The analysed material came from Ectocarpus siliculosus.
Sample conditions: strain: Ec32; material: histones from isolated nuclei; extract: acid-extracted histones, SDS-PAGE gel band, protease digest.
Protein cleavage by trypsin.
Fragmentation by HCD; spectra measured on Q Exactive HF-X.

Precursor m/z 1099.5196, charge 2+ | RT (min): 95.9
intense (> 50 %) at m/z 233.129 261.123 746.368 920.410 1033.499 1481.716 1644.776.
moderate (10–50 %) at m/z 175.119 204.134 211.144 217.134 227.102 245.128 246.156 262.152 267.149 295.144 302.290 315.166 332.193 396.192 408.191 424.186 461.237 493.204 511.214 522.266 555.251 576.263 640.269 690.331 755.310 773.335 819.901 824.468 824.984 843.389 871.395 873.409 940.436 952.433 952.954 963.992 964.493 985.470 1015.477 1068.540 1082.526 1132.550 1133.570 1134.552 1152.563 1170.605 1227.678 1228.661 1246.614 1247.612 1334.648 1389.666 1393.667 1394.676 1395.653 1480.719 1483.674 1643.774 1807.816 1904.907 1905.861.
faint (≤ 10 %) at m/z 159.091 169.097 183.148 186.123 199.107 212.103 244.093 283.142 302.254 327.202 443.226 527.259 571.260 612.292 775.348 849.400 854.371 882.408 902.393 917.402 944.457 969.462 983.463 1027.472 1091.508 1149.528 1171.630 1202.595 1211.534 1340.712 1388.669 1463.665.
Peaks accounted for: 204.134 (y2); 332.193 (y3); 461.237 (y4); 576.263 (y5); 746.368 (y7); 920.410 (y8); 1033.499 (y9); 1132.550 (y10); 1246.614 (y11); 1393.667 (y12); 1480.719 (y13); 1643.774 (y14); 295.144 (b2); 555.251 (b4); 952.433 (b7); 186.123 (y2-H2O); 315.166 (y3-NH3); 443.226 (y4-H2O); 902.393 (y8-H2O); 1015.477 (y9-H2O); 1463.665 (y13-NH3); 267.149 (a2); 327.202 (internal NVL); 408.191 (internal FPY); 424.186 (internal PYY); 571.260 (internal FPYY); 1247.612 (y11 M+1)
Candidates:
1. FFPYYSFNVLC[+71.0371]GLDEQGK 0.90
Chemical formula: C104H144N22O29S
Monoisotopic mass: 2197.0190 Da
Cleavages seen: 13 of 17
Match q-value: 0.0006
Observed mass: 2197.025 Da